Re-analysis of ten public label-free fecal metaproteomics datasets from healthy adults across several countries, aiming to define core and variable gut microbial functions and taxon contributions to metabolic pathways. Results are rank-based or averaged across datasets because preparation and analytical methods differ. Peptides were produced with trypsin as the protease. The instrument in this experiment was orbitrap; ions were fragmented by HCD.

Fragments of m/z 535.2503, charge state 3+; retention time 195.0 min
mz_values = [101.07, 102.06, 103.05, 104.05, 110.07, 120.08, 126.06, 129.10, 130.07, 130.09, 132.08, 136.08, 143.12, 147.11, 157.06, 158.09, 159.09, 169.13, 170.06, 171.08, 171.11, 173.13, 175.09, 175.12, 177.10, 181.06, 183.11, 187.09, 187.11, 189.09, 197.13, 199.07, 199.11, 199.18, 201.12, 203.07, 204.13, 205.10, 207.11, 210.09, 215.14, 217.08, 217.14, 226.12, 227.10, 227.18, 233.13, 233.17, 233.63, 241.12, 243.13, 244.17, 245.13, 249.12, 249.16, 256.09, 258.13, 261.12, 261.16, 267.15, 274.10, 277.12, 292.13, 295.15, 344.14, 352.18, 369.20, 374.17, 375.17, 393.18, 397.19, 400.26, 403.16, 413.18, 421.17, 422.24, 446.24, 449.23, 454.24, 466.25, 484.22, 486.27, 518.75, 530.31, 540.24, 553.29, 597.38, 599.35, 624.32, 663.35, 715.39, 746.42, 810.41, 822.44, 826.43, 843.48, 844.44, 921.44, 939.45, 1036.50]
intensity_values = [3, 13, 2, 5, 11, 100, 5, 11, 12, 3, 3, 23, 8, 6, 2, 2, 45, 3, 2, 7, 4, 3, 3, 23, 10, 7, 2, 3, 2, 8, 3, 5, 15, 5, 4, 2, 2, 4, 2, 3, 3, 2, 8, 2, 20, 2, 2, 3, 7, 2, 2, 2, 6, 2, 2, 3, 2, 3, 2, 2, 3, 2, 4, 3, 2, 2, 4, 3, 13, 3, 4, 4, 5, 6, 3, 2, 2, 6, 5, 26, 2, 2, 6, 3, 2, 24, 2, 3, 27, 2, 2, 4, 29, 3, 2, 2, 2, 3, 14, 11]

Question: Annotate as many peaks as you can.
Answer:
102.06 a1
110.07 Imm-H
120.08 Imm-F
158.09 y1-NH3
159.09 Imm-W
175.12 y1
177.10 internal-GF-CO
189.09 a2
199.07 b2-H2O
199.11 internal-PE-CO
205.10 internal-GF
217.08 b2
217.14 internal-FP-CO
227.10 internal-PE
233.63 y4^2
245.13 internal-FP
256.09 b3-H2O
258.13 internal-WA
274.10 b3
295.15 y2-NH3
352.18 y3-NH3
369.20 y3
374.17 internal-FPE
393.18 a4
397.19 y7-NH3^2
403.16 b4-H2O
413.18 internal-PEW
421.17 b4
449.23 y4-NH3
466.25 y4
484.22 internal-PEWA
518.75 y9^2
553.29 y5
624.32 y6
810.41 y7
921.44 y8-H2O
939.45 y8
1036.50 y9

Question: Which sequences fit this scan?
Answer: ESGFFPEWASPGHR [very high]

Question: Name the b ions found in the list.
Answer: b2, b3 and b4.

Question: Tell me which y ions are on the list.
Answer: y1, y3, y4, y5, y6, y7, y8 and y9.

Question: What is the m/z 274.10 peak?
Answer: It is b3 at m/z 274.10: the first 3 residues (ESG), charge 1+.